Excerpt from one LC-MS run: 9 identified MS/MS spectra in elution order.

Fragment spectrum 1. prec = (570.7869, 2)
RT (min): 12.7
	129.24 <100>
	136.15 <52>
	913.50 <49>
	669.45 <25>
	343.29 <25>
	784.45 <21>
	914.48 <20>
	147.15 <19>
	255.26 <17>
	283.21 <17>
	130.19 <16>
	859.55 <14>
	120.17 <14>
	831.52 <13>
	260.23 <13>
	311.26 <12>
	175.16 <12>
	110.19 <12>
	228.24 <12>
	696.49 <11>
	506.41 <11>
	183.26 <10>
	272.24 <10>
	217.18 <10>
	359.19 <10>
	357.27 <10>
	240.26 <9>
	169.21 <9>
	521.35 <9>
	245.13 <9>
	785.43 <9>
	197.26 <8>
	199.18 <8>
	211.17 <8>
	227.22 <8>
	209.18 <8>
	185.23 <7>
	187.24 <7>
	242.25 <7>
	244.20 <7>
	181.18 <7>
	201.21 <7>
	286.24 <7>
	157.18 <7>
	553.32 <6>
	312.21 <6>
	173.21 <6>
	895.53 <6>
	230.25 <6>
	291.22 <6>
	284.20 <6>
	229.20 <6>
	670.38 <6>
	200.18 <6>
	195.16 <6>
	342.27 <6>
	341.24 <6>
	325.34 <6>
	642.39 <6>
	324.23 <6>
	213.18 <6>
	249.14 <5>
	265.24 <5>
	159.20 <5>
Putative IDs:
1. VKEDYFSPR: 0.99
Peaks accounted for: 120.17 [imm F]; 136.15 [imm Y]; 157.18 [y1-18]; 175.16 [y1]; 211.17 [b2-17]; 228.24 [b2]; 255.26 [y2-17]; 272.24 [y2]; 341.24 [y3-18]; 342.27 [y3-17]; 357.27 [b3]; 359.19 [y3]; 506.41 [y4]; 521.35 [y8(2+)]; 669.45 [y5]; 670.38 [y5 M+1]; 784.45 [y6]; 785.43 [y6 M+1]; 895.53 [y7-18]; 913.50 [y7]; 914.48 [y7 M+1]

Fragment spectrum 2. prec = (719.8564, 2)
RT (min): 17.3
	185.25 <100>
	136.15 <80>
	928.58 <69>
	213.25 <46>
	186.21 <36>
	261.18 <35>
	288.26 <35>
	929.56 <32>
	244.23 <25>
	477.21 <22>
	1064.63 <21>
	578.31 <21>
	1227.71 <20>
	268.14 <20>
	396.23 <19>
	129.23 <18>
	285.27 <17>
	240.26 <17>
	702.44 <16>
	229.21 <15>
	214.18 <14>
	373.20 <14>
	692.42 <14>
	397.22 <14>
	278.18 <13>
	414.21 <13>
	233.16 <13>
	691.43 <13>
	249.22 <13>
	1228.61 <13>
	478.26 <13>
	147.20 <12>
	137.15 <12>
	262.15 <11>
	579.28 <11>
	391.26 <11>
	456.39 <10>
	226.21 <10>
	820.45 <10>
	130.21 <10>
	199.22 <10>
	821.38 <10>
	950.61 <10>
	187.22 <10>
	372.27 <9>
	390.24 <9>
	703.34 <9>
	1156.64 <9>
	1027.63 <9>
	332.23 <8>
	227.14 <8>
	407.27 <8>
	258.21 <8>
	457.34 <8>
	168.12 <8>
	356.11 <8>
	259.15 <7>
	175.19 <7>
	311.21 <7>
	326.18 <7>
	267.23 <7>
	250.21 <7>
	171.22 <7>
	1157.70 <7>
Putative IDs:
1. VLYNEELTSENK: 0.99
Peaks accounted for: 129.23 [y1-18]; 136.15 [imm Y]; 147.20 [y1]; 185.25 [a2]; 213.25 [b2]; 244.23 [y2-17]; 261.18 [y2]; 372.27 [y3-18]; 373.20 [y3-17]; 390.24 [y3]; 477.21 [y4]; 578.31 [y5]; 691.43 [y6]; 820.45 [y7]

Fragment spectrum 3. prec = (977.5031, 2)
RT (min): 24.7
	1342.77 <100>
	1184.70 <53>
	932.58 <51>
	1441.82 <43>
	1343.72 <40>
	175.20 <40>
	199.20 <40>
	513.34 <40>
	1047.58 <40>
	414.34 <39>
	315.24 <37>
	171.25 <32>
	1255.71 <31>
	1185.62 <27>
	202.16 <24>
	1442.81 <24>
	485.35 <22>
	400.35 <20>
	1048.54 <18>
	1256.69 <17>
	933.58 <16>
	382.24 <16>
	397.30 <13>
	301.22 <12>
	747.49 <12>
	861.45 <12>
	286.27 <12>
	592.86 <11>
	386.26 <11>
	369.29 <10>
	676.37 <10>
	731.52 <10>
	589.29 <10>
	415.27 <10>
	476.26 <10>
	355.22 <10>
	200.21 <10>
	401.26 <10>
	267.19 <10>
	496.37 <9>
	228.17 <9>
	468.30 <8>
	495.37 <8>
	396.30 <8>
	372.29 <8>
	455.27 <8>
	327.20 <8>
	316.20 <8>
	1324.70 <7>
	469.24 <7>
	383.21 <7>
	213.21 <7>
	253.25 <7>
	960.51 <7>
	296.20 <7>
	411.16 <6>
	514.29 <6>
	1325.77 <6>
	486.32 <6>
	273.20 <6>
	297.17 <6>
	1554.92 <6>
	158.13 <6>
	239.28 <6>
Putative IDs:
1. VVSNLVSAHDANASLSVDR: 0.99
Peaks accounted for: 158.13 [y1-17]; 171.25 [a2]; 175.20 [y1]; 199.20 [b2]; 273.20 [y2-17]; 286.27 [b3]; 382.24 [b4-18]; 400.35 [b4]; 476.26 [y4]; 485.35 [a5]; 495.37 [b5-18]; 496.37 [b5-17]; 513.34 [b5]; 514.29 [b5 M+1]; 589.29 [y5]; 592.86 [y11(2+)]; 676.37 [y6]; 747.49 [y7]; 861.45 [y8]; 932.58 [y9]; 933.58 [y9 M+1]; 1047.58 [y10]; 1048.54 [y10 M+1]; 1184.70 [y11]; 1185.62 [y11 M+1]; 1255.71 [y12]; 1256.69 [y12 M+1]; 1324.70 [y13-18]; 1342.77 [y13]; 1343.72 [y13 M+1]; 1441.82 [y14]; 1442.81 [y14 M+1]; 1554.92 [y15]

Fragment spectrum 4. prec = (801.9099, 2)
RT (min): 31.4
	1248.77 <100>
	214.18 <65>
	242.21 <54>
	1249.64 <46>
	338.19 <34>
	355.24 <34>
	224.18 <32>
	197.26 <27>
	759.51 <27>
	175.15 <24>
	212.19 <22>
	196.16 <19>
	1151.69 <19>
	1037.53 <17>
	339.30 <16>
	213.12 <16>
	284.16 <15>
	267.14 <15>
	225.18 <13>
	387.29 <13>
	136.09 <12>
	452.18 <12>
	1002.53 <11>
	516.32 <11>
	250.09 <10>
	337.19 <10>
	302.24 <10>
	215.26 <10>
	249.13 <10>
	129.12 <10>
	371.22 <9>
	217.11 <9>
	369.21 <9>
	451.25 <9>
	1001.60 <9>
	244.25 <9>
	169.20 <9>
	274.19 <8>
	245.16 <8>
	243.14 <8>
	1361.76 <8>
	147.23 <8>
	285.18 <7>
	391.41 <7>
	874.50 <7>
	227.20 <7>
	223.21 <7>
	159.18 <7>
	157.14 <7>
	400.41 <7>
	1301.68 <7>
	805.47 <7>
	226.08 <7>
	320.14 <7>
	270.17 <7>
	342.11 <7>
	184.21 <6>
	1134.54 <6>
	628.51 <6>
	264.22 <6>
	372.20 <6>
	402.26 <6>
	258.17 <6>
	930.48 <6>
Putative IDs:
1. QLIPNYDNEEIVR: 0.99
Peaks accounted for: 136.09 [imm Y]; 157.14 [y1-18]; 175.15 [y1]; 214.18 [a2]; 224.18 [b2-18]; 242.21 [b2]; 274.19 [y2]; 337.19 [b3-18]; 338.19 [b3-17]; 355.24 [b3]; 369.21 [y3-18]; 371.22 [y6-18(2+)]; 387.29 [y3]; 452.18 [b4]; 516.32 [y4]; 628.51 [y5-17]; 759.51 [y6]; 874.50 [y7]; 930.48 [a8]; 1037.53 [y8]; 1134.54 [y9-17]; 1151.69 [y9]; 1248.77 [y10]; 1249.64 [y10 M+1]; 1301.68 [a11]; 1361.76 [y11]

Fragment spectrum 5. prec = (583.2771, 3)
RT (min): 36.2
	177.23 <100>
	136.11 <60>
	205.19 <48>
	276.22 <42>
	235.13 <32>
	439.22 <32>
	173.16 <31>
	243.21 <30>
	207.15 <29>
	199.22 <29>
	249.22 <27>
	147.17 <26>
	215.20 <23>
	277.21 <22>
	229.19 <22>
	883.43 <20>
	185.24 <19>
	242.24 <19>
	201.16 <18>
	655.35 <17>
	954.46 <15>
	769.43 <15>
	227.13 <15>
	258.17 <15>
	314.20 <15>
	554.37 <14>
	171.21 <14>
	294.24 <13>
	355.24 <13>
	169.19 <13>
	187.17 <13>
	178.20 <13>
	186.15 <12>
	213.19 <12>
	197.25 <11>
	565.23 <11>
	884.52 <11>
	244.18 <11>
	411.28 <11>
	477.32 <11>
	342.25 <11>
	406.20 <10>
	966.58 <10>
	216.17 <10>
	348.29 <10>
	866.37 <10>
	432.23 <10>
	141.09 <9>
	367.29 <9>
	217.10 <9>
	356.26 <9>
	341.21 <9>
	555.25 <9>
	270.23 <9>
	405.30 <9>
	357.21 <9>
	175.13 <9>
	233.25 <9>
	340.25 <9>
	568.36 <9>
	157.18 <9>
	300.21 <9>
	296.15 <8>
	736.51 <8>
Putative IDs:
1. GFAYIELANNTDYEK: 0.99
Peaks accounted for: 136.11 [imm Y]; 147.17 [y1]; 177.23 [a2]; 187.17 [b2-18]; 205.19 [b2]; 258.17 [b3-18 or y2-18]; 276.22 [y2 or b3]; 411.28 [a4]; 439.22 [y3 or b4]; 554.37 [y4]; 769.43 [y6]; 883.43 [y7]; 884.52 [y7 M+1]; 954.46 [y8]

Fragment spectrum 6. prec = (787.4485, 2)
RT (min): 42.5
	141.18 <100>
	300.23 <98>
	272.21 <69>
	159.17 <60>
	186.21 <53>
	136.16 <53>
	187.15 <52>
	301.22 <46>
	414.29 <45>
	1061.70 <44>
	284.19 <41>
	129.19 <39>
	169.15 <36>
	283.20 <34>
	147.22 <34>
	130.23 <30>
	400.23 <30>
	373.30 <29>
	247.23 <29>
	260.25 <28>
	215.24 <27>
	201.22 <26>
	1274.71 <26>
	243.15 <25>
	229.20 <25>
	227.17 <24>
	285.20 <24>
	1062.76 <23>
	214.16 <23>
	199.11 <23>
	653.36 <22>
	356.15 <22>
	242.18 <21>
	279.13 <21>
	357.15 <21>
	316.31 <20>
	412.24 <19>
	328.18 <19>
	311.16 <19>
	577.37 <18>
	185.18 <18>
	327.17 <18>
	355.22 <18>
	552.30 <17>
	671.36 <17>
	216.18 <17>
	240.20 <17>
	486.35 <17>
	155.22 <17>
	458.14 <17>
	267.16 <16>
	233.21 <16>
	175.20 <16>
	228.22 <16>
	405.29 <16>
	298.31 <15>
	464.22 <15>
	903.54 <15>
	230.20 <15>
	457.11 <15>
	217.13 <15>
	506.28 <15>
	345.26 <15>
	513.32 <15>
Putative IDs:
1. IWNVGTSQTTLLLK: 0.99
Peaks accounted for: 129.19 [y1-18]; 147.22 [y1]; 159.17 [imm W]; 242.18 [y2-18]; 260.25 [y2]; 272.21 [a2]; 300.23 [b2]; 373.30 [y3]; 414.29 [b3]; 486.35 [y4]; 513.32 [b4]; 552.30 [b5-18]; 653.36 [b6-18]; 671.36 [b6]; 903.54 [y8]; 1061.70 [y10]; 1062.76 [y10 M+1]; 1274.71 [y12]

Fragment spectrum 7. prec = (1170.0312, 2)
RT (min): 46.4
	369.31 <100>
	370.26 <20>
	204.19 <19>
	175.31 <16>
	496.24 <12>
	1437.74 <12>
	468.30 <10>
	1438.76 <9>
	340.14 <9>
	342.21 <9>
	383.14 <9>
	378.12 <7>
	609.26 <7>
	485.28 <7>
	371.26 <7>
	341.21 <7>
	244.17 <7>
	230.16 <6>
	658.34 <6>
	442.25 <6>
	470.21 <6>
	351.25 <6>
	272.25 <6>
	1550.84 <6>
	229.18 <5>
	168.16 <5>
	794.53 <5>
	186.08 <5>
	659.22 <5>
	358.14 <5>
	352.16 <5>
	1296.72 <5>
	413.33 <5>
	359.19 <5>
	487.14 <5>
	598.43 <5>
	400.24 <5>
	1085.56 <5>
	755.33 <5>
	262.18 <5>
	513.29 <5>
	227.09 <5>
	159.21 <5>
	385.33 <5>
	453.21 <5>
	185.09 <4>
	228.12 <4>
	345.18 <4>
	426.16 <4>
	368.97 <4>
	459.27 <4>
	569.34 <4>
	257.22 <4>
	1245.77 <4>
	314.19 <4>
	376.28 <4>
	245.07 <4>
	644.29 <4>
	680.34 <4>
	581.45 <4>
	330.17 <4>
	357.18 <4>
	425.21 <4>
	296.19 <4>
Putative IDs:
1. ENNFNGLIADDAEYAAFDPPR: 0.90
Peaks accounted for: 175.31 [y1]; 227.09 [b2-17]; 244.17 [b2]; 272.25 [y2]; 330.17 [a3]; 340.14 [b3-18]; 351.25 [y3-18]; 358.14 [b3]; 369.31 [y3]; 370.26 [y3 M+1]; 658.34 [b6-18]; 1437.74 [y13]; 1438.76 [y13 M+1]; 1550.84 [y14]

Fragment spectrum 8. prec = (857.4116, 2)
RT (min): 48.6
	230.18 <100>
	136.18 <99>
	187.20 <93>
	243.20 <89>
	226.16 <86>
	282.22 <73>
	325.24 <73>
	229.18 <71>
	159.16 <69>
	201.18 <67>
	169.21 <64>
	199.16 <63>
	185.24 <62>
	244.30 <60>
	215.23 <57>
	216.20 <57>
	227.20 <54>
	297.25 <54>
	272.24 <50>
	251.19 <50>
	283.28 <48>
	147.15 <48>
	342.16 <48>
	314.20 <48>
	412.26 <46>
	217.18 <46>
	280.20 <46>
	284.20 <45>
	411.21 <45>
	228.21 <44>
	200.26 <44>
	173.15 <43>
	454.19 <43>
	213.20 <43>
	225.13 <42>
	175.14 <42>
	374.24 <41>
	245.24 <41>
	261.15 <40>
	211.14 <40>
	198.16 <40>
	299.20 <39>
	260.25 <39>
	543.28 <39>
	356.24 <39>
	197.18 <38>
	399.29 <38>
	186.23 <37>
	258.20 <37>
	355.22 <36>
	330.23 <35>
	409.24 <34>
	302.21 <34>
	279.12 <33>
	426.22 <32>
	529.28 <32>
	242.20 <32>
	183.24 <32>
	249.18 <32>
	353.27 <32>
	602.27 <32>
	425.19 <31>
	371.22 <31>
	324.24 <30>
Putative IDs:
1. QNVEYMTDLSSWLK: 0.90
Peaks accounted for: 136.18 [imm Y]; 147.15 [y1]; 159.16 [imm W]; 215.23 [a2]; 243.20 [b2]; 260.25 [y2]; 314.20 [a3]; 342.16 [b3]

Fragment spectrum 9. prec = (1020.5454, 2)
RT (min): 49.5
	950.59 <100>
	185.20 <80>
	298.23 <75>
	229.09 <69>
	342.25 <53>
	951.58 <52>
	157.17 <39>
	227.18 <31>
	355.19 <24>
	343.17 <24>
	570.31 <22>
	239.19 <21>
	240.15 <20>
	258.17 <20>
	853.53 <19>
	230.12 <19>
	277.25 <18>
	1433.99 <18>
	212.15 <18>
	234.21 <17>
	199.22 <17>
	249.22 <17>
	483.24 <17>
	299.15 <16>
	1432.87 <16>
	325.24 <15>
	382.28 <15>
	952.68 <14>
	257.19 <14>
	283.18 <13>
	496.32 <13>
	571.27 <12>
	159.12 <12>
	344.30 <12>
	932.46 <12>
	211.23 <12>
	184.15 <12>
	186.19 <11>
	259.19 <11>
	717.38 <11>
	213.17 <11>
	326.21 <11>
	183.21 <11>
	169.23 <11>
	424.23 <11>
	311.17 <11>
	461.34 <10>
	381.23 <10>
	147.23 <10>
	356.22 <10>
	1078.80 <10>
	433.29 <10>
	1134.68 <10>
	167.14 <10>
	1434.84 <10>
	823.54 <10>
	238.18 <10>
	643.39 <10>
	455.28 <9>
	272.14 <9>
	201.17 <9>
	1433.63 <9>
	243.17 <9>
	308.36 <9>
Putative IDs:
1. AILYFPEQKPPLFDFSK: 0.99
Peaks accounted for: 147.23 [y1]; 157.17 [a2]; 167.14 [b2-18]; 185.20 [b2]; 234.21 [y2]; 298.23 [b3]; 381.23 [y3]; 433.29 [a4]; 461.34 [b4]; 496.32 [y4]; 643.39 [y5]; 853.53 [y7]; 950.59 [y8]; 951.58 [y8 M+1]; 1078.80 [y9]; 1432.87 [y12]

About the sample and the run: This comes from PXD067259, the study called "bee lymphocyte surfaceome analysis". Organism of origin: Apis mellifera. Recorded for this sample: material: hemocytes; extract: cell-surface tryptic shaving peptides. Enzymatic digestion was performed using trypsin. For these measurements the instrument was Orbitrap Exploris 240 and fragmentation was done by HCD. Fragment m/z values are accurate only to about 0.5.